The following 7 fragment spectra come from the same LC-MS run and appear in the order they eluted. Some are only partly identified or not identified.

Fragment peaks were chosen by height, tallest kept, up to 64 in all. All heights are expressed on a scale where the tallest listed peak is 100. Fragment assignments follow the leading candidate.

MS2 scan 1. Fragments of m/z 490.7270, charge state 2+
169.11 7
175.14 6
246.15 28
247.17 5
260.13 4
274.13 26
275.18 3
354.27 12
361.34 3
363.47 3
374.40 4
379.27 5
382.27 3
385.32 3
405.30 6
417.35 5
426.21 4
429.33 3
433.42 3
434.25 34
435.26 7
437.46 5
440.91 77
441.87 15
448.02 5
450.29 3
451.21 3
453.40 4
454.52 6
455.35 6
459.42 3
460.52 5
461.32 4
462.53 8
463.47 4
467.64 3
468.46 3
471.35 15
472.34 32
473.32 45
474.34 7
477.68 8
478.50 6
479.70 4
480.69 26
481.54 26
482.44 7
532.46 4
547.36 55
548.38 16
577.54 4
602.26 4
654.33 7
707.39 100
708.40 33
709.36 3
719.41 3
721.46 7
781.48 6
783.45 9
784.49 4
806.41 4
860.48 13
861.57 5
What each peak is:
707.39	y6
547.36	y5
434.25	b3
708.40	y6 iso1
246.15	a2
274.13	b2
548.38	y5 iso1
354.27	y6^2
435.26	b3 iso1
175.14	y1
379.27	y3
602.26	b5
450.29	y4
361.34	y3-H2O
Top candidate: C(pam)VC(cam)PAGFR, 75%

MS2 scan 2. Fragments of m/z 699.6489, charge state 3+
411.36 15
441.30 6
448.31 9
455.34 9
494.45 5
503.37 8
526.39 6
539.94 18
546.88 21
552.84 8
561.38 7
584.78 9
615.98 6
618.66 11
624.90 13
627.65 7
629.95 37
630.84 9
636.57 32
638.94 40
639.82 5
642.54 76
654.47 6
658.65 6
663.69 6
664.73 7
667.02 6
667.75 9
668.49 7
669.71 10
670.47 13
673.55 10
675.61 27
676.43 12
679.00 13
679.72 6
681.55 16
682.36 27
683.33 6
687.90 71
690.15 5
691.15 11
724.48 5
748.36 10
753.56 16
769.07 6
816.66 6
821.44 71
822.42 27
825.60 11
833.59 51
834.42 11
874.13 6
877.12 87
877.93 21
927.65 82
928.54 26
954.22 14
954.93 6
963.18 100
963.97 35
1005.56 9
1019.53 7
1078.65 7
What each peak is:
963.18	y16^2
877.12	y14^2
927.65	y15^2
642.54	y16^3
821.44	y7
833.59	y13^2
638.94	b11^2
629.95	b11-H2O^2
675.61	y11^2
822.42	y7 iso1
546.88	y9^2
753.56	y12^2
411.36	y7^2
825.60	b14^2
748.36	b7
1005.56	b9
448.31	y4
503.37	b9^2
561.38	y5
769.07	b13^2
724.48	y6
Top candidate: ATATSC(cam)RPC(cam)PC(pam)PYIDASR, 75%

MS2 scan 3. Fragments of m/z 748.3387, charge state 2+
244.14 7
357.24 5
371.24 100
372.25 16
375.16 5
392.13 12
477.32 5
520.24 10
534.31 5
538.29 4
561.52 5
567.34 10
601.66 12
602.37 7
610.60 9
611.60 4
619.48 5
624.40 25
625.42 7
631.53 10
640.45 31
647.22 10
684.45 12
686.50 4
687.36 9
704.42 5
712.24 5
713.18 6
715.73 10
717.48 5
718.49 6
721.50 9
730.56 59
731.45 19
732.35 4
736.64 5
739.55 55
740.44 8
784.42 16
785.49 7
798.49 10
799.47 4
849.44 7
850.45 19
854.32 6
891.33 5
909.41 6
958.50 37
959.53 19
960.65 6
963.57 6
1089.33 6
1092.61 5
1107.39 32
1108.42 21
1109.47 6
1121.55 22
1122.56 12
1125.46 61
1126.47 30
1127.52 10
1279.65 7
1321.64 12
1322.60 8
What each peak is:
371.24	y3
1125.46	b10
739.55	precursor-H2O^2
958.50	y8
1107.39	b10-H2O
640.45	y11^2
1126.47	b10 iso1
624.40	y6
1121.55	y9
1108.42	b10-H2O iso1
959.53	y8 iso1
372.25	y3 iso1
784.42	y7
1122.56	y9 iso1
1321.64	b12
631.53	y11-H2O^2
567.34	y5
520.24	b5-H2O
1322.60	b12 iso1
785.49	y7 iso1
625.42	y6 iso1
1279.65	y11
854.32	b7-H2O
561.52	y9^2
357.24	b4-H2O
712.24	b6
375.16	b4
538.29	b5
Top candidate: SEGTYC(pam)C(cam)GPVPVR, 90%
Chemical formula: C62H98N18O21S2 | Calculated monoisotopic mass: 1494.6595 Da | Explained intensity: 64% | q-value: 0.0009 | Residues whose order the peaks leave open: S1-E2, G3-T4, P9-V10, P11-V12

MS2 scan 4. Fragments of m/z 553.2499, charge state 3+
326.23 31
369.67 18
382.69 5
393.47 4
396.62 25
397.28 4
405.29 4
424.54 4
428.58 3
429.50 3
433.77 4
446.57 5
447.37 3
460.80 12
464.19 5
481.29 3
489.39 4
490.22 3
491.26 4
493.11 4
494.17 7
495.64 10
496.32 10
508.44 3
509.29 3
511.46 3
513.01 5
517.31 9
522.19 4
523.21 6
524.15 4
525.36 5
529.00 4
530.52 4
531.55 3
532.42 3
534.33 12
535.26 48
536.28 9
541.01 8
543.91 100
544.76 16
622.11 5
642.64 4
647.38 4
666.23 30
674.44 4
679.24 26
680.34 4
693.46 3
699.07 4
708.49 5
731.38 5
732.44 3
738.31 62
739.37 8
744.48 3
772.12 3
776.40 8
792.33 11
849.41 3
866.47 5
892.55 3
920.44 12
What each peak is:
738.31	y6
666.23	b11-NH3^2 or b11-H2O^2
679.24	b5
396.62	b6^2
369.67	y6^2
920.44	b7
460.80	b7^2
792.33	b6
739.37	y6 iso1
866.47	y7
622.11	b4
680.34	b5 iso1
Top candidate: HC(pam)FYGLQPDSEYK, 70%

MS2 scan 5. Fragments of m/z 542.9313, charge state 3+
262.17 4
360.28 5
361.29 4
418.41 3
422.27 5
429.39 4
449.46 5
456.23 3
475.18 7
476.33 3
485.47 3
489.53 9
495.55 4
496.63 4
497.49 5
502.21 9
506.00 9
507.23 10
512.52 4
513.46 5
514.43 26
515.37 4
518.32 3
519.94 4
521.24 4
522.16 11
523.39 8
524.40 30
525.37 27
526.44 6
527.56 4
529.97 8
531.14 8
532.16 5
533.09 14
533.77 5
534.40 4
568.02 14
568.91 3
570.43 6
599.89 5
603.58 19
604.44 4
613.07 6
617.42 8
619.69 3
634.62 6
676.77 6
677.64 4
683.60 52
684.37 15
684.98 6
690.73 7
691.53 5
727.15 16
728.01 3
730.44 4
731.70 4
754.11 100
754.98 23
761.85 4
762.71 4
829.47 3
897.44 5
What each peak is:
683.60	y13^2
524.40	y10^2
603.58	y12^2
727.15	y14^2 or b14^2
568.02	y11^2 or b11-H2O^2
506.00	b9^2
617.42	y6
360.28	y3
897.44	b8
262.17	b2
730.44	y7
Top candidate: C(pam)SC(cam)ASGFLLAADGKR, 75%

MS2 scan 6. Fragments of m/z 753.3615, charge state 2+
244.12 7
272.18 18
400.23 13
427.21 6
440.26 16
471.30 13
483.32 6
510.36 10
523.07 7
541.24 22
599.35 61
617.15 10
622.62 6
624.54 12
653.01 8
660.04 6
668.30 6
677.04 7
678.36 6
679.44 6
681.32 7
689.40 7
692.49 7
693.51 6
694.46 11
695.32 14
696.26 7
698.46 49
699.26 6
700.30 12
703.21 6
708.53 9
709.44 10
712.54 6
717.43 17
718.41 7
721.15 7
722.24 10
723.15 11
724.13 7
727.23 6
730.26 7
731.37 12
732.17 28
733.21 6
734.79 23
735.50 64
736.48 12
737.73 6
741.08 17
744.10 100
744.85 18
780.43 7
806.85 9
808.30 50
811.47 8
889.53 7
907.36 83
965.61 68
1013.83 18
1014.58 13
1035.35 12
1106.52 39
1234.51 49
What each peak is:
744.10	precursor-H2O^2
907.36	b9
965.61	y9
599.35	y5
808.30	b8
1234.51	b12
698.46	y6
1106.52	b11
541.24	b5
272.18	y2
695.32	b7
471.30	y4
400.23	y3
1035.35	b10
624.54	y12-H2O^2
811.47	y7
889.53	b9-H2O
780.43	a8
523.07	b5-H2O
681.32	y6-NH3
696.26	b7 iso1
483.32	y9^2
427.21	b4
678.36	b7-NH3
Top candidate: C(pyrocam)PADNPGLVQAQPR, 70%

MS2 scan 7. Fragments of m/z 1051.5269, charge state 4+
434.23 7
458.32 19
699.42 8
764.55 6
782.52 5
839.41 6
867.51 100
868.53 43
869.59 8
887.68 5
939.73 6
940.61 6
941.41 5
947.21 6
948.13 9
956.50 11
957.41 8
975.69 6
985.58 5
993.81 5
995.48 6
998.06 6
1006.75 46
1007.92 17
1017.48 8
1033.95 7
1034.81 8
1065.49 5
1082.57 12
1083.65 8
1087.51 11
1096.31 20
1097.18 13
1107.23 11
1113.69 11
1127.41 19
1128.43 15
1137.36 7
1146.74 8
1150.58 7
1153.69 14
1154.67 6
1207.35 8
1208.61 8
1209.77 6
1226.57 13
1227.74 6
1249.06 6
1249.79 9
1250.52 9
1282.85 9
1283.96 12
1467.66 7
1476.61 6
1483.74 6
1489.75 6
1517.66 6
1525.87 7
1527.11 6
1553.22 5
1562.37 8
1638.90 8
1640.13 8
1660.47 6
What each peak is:
867.51	y8
1006.75	y19^2
868.53	y8 iso1
1096.31	b21^2
1127.41	y21^2
458.32	y4
1153.69	y11
1226.57	b12
1082.57	y10 or b10
1087.51	b21-H2O^2 or b21-NH3^2
1282.85	y24^2
699.42	y6
1146.74	b22^2
1638.90	b16
1208.61	b12-H2O
434.23	y8^2
1227.74	b12 iso1
839.41	b8-H2O
1154.67	y11 iso1
995.48	y9
1209.77	b12-H2O iso1
Top candidate: YTLSYTAGPQGSPLSDPDVQITGNNIM(ox)LVASQPALQGPER via the M+1 peak, 65%; alternatively YTLSYTAGPQGSPLSDPDVQITGN(deam)NIM(ox)LVASQPALQGPER, 10%; alternatively YTLSYTAGPQGSPLSDPDVQITGNN(deam)IM(ox)LVASQPALQGPER, 10%

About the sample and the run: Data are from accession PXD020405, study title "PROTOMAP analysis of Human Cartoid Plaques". Source species: Homo sapiens. Recorded for this sample: material: carotid atherosclerotic plaque tissue; clinical group: carotid atherosclerosis; method: SDS-PAGE in-gel tryptic digest, label-free LC-MS/MS; fraction: gel band 2. The digestion used trypsin. The experiment used CID for fragmentation. The fragment scans are low resolution (about ±0.5 m/z).